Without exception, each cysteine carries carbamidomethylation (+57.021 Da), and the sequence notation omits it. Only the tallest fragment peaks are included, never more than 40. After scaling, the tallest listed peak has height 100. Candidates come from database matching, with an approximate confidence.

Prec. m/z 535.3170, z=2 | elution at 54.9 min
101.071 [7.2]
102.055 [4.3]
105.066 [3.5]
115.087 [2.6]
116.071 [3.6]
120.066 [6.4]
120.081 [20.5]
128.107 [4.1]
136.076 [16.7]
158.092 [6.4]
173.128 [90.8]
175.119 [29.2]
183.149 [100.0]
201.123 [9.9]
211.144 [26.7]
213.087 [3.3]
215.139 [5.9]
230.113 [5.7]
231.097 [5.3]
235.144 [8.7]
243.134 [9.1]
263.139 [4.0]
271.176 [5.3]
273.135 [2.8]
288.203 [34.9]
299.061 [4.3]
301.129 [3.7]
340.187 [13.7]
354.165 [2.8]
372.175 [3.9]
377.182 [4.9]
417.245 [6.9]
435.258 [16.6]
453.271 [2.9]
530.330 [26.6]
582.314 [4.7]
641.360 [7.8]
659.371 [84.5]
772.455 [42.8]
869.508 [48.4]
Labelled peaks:
- y1, 175.12
- y2, 288.20
- y3, 417.25
- y4, 530.33
- y5, 659.37
- y6, 772.46
- y7, 869.51
- y7^2+, 435.26
- b2, 201.12
- y1-17, 158.09
- y2-17, 271.18
- y5-18, 641.36
- a2, 173.13
- internal LP-28, 183.15
- internal LP, 211.14
- internal IE-28, 215.14
- internal IE, 243.13
- internal PIE, 340.19
- internal ELE-18, 354.17
- internal ELE, 372.18
- internal LPIE, 453.27
- internal PIELE, 582.31
- immonium E, 102.06
Suggested sequence: SLPIELEIR
Posterior probability: 99%
Molecular formula: C48H84N12O15 | Mass error: +1.4 ppm | Intensity explained: 84% | Bonds covered: 7 of 8 | From protein: Glutaredoxin 2 (Synpcc7942_1485, Q31N54) | Protein positions: 26-34 | Taxon: Synechococcus elongatus | Measured neutral mass: 1068.619 Da

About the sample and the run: The sample is from Synechococcus elongatus PCC 7942 = FACHB-805. Protein cleavage by trypsin. Tandem mass spectra were obtained on Q Exactive.